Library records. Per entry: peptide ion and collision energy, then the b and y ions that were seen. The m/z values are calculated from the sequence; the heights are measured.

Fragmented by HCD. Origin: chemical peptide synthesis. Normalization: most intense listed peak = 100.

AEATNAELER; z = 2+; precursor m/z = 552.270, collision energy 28
903.453 Th / 100 = y8
201.087 Th / 88 = b2
731.368 Th / 66 = y6
832.416 Th / 61 = y7
617.325 Th / 47 = y5
546.288 Th / 46 = y4
272.124 Th / 24 = b3
417.246 Th / 23 = y3
175.119 Th / 11 = y1
304.162 Th / 11 = y2
452.230 Th / 10 = y8(2+)
373.172 Th / 9 = b4
416.712 Th / 7 = y7(2+)
366.188 Th / 6 = y6(2+)
487.215 Th / 4 = b5
558.252 Th / 4 = b6
516.751 Th / 3 = y9(2+)
1032.496 Th / 2 = y9
687.294 Th / 1 = b7
929.421 Th / 1 = b9

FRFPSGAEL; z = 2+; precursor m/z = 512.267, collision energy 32
763.389 Th / 100 = b7
892.431 Th / 92 = b8
132.102 Th / 61 = y1
692.352 Th / 42 = b6
382.198 Th / 17 = b7(2+)
304.177 Th / 13 = b2
635.330 Th / 11 = b5
451.245 Th / 9 = b3
261.145 Th / 6 = y2
446.719 Th / 4 = b8(2+)
346.679 Th / 3 = b6(2+)
720.356 Th / 2 = y7
573.288 Th / 2 = y6
876.457 Th / 1 = y8
332.182 Th / 1 = y3
548.298 Th / 1 = b4
476.235 Th / 1 = y5

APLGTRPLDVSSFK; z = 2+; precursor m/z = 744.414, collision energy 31
921.515 Th / 100 = b9
567.314 Th / 62 = y5
147.113 Th / 58 = y1
294.181 Th / 49 = y2
708.896 Th / 44 = y13(2+)
1194.648 Th / 44 = b12
468.245 Th / 31 = y4
381.213 Th / 31 = y3
1341.716 Th / 30 = b13
1107.616 Th / 22 = b11
169.097 Th / 19 = b2
1020.584 Th / 18 = b10
596.352 Th / 18 = b6
892.477 Th / 14 = y8
1206.648 Th / 14 = y11
1319.732 Th / 12 = y12
554.311 Th / 9 = b11(2+)
510.795 Th / 9 = b10(2+)
603.828 Th / 8 = y11(2+)
461.261 Th / 8 = b9(2+)
660.370 Th / 7 = y12(2+)
282.181 Th / 6 = b3
597.828 Th / 6 = b12(2+)
682.341 Th / 6 = y6
1149.626 Th / 6 = y10
806.488 Th / 5 = b8
339.203 Th / 3 = b4
575.317 Th / 3 = y10(2+)
1416.785 Th / 2 = y13
1048.579 Th / 2 = y9
440.250 Th / 2 = b5

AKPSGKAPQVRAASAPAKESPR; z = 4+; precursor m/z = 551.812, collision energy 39
782.931 Th / 100 = y15(2+)
818.450 Th / 58 = y16(2+)
488.246 Th / 41 = y4
954.524 Th / 33 = y19(2+)
359.204 Th / 28 = y3
392.719 Th / 25 = y7(2+)
616.341 Th / 22 = y5
636.685 Th / 22 = y19(3+)
911.008 Th / 22 = y18(2+)
784.431 Th / 21 = y7
344.193 Th / 20 = y6(2+)
669.036 Th / 19 = y20(3+)
687.378 Th / 18 = y6
200.139 Th / 18 = b2
272.172 Th / 12 = y2
522.290 Th / 11 = y15(3+)
441.246 Th / 11 = b5
607.674 Th / 10 = y18(3+)
175.119 Th / 8 = y1
308.674 Th / 8 = y5(2+)
545.969 Th / 8 = y16(3+)
882.497 Th / 7 = y17(2+)
710.905 Th / 5 = b15(2+)
297.192 Th / 4 = b3
734.405 Th / 4 = y14(2+)
588.667 Th / 3 = y17(3+)
942.500 Th / 3 = y9
1084.575 Th / 3 = y11
670.376 Th / 3 = y13(2+)
675.386 Th / 2 = b14(2+)
855.468 Th / 2 = y8
620.841 Th / 2 = y12(2+)
428.238 Th / 2 = y8(2+)
1013.537 Th / 2 = y10
759.431 Th / 2 = b16(2+)
471.754 Th / 1 = y9(2+)
542.791 Th / 1 = y11(2+)
482.782 Th / 1 = b10(2+)
569.341 Th / 1 = b6

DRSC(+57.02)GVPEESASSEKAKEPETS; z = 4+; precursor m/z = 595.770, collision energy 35
576.219 Th / 100 = b5
675.288 Th / 62 = b6
569.264 Th / 43 = y16(3+)
106.050 Th / 39 = y1
853.392 Th / 37 = y16(2+)
596.788 Th / 26 = y11(2+)
433.193 Th / 24 = y4
690.330 Th / 21 = y6
740.344 Th / 18 = y14(2+)
207.098 Th / 14 = y2
675.823 Th / 13 = y13(2+)
761.368 Th / 12 = y7
804.865 Th / 11 = y15(2+)
288.613 Th / 10 = b5(2+)
519.198 Th / 9 = b4
889.463 Th / 4 = y8
272.135 Th / 4 = b2
1018.505 Th / 4 = y9
553.272 Th / 3 = y10(2+)
632.307 Th / 3 = y12(2+)
359.167 Th / 2 = b3
297.159 Th / 2 = y8(3+)

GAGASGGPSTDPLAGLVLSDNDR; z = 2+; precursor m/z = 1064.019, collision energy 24
1269.680 Th / 100 = y12
858.359 Th / 70 = b11
719.332 Th / 69 = y6
988.506 Th / 60 = y9
606.248 Th / 57 = y5
818.400 Th / 46 = y7
1059.543 Th / 37 = y10
1384.707 Th / 36 = y13
892.445 Th / 28 = y18(2+)
835.423 Th / 25 = y16(2+)
1139.533 Th / 24 = b14
863.934 Th / 23 = y17(2+)
1408.707 Th / 21 = b17
1669.839 Th / 20 = y16
935.961 Th / 18 = y19(2+)
1068.496 Th / 18 = b13
1309.638 Th / 17 = b16
519.216 Th / 16 = y4
458.199 Th / 15 = b7
1521.791 Th / 14 = b18
404.189 Th / 14 = y3
999.990 Th / 13 = y21(2+)
743.332 Th / 13 = b10
931.484 Th / 11 = y8
1485.754 Th / 11 = y14
175.119 Th / 10 = y1
1726.861 Th / 10 = y17
1783.882 Th / 7 = y18
642.284 Th / 7 = b9
971.479 Th / 6 = y20(2+)
1196.554 Th / 6 = b15
1870.914 Th / 5 = y19
290.146 Th / 4 = y2
1608.823 Th / 4 = b19
1572.786 Th / 4 = y15
257.124 Th / 4 = b4
344.156 Th / 3 = b5
1723.850 Th / 3 = b20
186.087 Th / 2 = b3

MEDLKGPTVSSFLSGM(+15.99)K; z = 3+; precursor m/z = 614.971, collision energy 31
872.418 Th / 100 = y8
438.202 Th / 82 = y4
551.286 Th / 77 = y5
785.386 Th / 47 = y7
147.113 Th / 45 = y1
261.090 Th / 44 = b2
698.354 Th / 42 = y6
376.117 Th / 34 = b3
791.911 Th / 31 = y15(2+)
351.170 Th / 28 = y3
677.855 Th / 24 = y13(2+)
971.487 Th / 22 = y9
1226.609 Th / 21 = y12
734.397 Th / 17 = y14(2+)
1169.587 Th / 13 = y11
674.318 Th / 13 = b6
489.201 Th / 13 = b4
775.382 Th / 13 = b15(2+)
294.148 Th / 11 = y2
486.247 Th / 10 = y9(2+)
617.296 Th / 9 = b5
585.297 Th / 9 = y11(2+)
436.713 Th / 9 = y8(2+)
349.681 Th / 6 = y6(2+)
1145.551 Th / 6 = b11

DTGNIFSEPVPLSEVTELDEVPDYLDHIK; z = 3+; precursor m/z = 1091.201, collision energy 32
388.146 Th / 100 = b4
1000.510 Th / 85 = y8
501.230 Th / 65 = b5
217.082 Th / 61 = b2
397.256 Th / 40 = y3
1106.555 Th / 22 = y19(2+)
788.430 Th / 21 = y6
1343.648 Th / 19 = y11
512.283 Th / 18 = y4
1099.578 Th / 15 = y9
1686.822 Th / 13 = y14
1456.732 Th / 13 = y12
648.299 Th / 11 = b6
625.367 Th / 10 = y5
1228.621 Th / 10 = y10
500.759 Th / 8 = y8(2+)
274.103 Th / 8 = b3
1585.774 Th / 7 = y13
1204.615 Th / 7 = y21(2+)
1060.495 Th / 6 = b10
864.373 Th / 5 = b8
260.197 Th / 5 = y2
1785.891 Th / 5 = y15
903.457 Th / 4 = y7
147.113 Th / 3 = y1
735.331 Th / 3 = b7
1312.652 Th / 1 = y23(2+)
1156.089 Th / 1 = y20(2+)
1914.933 Th / 1 = y16
1270.631 Th / 1 = b12
550.293 Th / 1 = y9(2+)
1269.136 Th / 1 = y22(2+)
1486.706 Th / 1 = b14
961.426 Th / 1 = b9
728.870 Th / 1 = y12(2+)

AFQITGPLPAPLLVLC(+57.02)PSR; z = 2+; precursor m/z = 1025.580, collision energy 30
1222.698 Th / 100 = y11
347.171 Th / 67 = b3
1489.856 Th / 56 = y14
1432.834 Th / 52 = y13
1590.904 Th / 41 = y15
1054.608 Th / 34 = y9
219.113 Th / 17 = b2
561.303 Th / 14 = b5
519.234 Th / 11 = y4
175.119 Th / 11 = y1
618.325 Th / 10 = b6
460.255 Th / 10 = b4
359.204 Th / 9 = y3
527.807 Th / 9 = y9(2+)
632.318 Th / 8 = y5
731.387 Th / 8 = y6